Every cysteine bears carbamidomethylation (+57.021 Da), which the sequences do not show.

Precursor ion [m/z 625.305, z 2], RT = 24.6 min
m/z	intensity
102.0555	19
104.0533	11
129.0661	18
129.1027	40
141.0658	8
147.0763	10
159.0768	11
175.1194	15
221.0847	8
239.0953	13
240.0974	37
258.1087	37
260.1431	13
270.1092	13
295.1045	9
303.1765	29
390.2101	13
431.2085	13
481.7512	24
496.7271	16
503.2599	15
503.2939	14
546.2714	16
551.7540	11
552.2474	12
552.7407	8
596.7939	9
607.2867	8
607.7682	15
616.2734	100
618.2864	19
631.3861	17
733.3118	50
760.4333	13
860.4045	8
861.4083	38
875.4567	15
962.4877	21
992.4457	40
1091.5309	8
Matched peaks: 175.1194: y1 | 390.2101: y3 | 503.2939: y4 | 631.3861: y5 | 760.4333: y6 | 875.4567: y7 | 962.4877: y8 | 481.7512: y8 2+ | 1091.5309: y9 | 546.2714: y9 2+ | 596.7939: y10 2+ | 159.0768: b2 | 860.4045: b8 | 141.0658: b2-H2O | 270.1092: b3-H2O | 102.0555: E immonium
Hits:
  GTESDEKIQSR (0.99)
Modified residues: none
Elemental formula: C49H84N16O22
Theoretical neutral mass: 1248.5946 Da
Backbone bonds with an ion: 9 of 10
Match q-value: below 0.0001
Stretches of unproven order: Q9-S10
Probably co-isolated: EQMKDDAEQR (2+), giving 258.1087: b2 | 303.1765: y2 | 503.2599: y4 | 618.2864: y5 | 733.3118: y6 | 861.4083: y7 | 992.4457: y8

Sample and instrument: Source organism: Staphylococcus aureus. Sample conditions: material: cytoplasmic proteins; method: label-free nanoLC-MS/MS. The enzyme used for digestion was trypsin.